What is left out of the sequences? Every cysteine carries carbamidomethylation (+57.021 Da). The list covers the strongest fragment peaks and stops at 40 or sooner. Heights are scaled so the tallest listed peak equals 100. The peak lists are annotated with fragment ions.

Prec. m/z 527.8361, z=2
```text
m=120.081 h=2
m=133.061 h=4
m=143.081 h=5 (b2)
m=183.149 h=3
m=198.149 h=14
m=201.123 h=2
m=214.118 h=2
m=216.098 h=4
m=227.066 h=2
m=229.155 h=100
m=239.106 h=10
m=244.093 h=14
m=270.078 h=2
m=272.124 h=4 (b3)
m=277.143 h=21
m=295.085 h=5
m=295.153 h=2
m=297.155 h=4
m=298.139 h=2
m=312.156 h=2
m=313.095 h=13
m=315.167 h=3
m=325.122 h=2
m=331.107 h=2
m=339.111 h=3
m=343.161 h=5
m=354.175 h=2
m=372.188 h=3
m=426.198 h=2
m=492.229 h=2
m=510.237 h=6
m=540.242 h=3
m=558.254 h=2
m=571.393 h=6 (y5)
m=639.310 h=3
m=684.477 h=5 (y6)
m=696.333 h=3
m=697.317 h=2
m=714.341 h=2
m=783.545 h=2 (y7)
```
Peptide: AAEVLGLILR (75%)
Observed mass: 1053.658 Da

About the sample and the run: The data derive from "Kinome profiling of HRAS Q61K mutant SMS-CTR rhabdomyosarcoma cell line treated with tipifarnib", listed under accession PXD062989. Origin (species): Homo sapiens. Protein cleavage by trypsin. Fragmentation by HCD; spectra measured on Q Exactive HF.